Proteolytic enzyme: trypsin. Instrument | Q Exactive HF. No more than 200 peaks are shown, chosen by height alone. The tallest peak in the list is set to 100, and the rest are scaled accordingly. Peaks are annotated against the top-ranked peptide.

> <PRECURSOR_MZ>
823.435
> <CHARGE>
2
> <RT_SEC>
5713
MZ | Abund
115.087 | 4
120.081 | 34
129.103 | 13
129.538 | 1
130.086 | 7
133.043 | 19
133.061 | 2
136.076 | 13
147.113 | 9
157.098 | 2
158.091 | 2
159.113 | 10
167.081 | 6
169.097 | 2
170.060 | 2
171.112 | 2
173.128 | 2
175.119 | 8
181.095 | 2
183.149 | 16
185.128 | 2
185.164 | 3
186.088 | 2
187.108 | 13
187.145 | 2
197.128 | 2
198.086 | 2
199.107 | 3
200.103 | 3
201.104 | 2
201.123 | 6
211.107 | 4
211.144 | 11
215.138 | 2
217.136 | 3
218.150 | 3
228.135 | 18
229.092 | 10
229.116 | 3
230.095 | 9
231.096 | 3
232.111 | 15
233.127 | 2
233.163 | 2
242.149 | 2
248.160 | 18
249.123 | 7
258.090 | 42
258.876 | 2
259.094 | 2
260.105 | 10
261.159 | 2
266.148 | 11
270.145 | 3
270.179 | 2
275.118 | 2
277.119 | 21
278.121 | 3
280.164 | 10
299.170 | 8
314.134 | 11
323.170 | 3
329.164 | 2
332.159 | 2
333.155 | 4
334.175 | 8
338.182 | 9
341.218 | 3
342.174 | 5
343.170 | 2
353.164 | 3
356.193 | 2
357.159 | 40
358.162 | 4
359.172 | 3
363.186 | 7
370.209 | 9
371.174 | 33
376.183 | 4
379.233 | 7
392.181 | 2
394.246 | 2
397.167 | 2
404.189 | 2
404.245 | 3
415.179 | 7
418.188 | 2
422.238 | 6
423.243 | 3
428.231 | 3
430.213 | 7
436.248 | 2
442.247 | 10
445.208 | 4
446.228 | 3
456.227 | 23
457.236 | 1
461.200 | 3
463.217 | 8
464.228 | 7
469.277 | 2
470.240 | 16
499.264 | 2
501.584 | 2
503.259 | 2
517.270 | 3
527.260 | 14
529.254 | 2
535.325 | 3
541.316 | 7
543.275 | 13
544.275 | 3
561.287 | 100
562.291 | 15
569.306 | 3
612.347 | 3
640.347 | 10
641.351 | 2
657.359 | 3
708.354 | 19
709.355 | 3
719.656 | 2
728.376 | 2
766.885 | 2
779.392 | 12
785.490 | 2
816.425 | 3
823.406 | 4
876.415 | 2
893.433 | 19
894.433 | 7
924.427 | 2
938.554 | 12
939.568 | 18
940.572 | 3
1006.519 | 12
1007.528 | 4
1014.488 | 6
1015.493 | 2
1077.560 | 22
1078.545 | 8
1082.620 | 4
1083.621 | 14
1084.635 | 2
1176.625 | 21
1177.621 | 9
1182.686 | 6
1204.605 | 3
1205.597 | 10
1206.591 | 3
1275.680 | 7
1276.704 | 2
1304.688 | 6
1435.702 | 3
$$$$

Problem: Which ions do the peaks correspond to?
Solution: 147.113 y1 +K, 248.160 y2 +T, 363.186 y3 +D, 561.287 y5 +PT, 708.354 y6 +F, 779.392 y7 +A, 893.433 y8 +N, 1006.519 y9 +I, 1077.560 y10 +A, 1176.625 y11 +V, 1275.680 y12 +V, 766.885 y14^2+ +PC(+57.02), 211.144 b2 +LP, 371.174 b3 +C(+57.02), 470.240 b4 +V, 569.306 b5 +V, 640.347 b6 +A, 129.103 y1-H2O, 130.086 y1-NH3, 446.228 y4-H2O, 543.275 y5-H2O, 876.415 y8-NH3, 353.164 b3-H2O, 183.149 a2, 442.247 a4, 541.316 a5, 612.347 a6, 158.091 internal NA-CO, 171.112 internal VA, 181.095 internal PT-H2O, 185.128 internal AI, 186.088 internal NA, 199.107 internal PT, 228.135 internal IN, 230.095 internal PC(+57.02)-CO, 232.111 internal C(+57.02)V-CO, 258.090 internal PC(+57.02), 260.105 internal C(+57.02)V, 270.179 internal VVA, 299.170 internal AIN, 314.134 internal PTD, 333.155 internal NAF, 357.159 internal PC(+57.02)V, 359.172 internal C(+57.02)VV, 370.209 internal AINA, 415.179 internal PTDT, 430.213 internal C(+57.02)VVA, 456.227 internal PC(+57.02)VV, 461.200 internal FPTD, 527.260 internal PC(+57.02)VVA, 120.081 immonium F, 133.043 immonium C(cam), 231.096 internal PC(+57.02)-CO M+1, 259.094 internal PC(+57.02) M+1, 358.162 internal PC(+57.02)V M+1, 457.236 internal PC(+57.02)VV M+1, 544.275 y5-H2O M+1, 562.291 y5 M+1, 641.351 b6 M+1, 709.355 y6 M+1, 894.433 y8 M+1, 1007.528 y9 M+1, 1078.545 y10 M+1, 1177.621 y11 M+1, 1276.704 y12 M+1

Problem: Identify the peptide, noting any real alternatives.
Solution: LPC(+57.02)VVAINAFPTDTK
ID confidence: confident

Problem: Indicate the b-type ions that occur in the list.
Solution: b2, b3, b4, b5 and b6.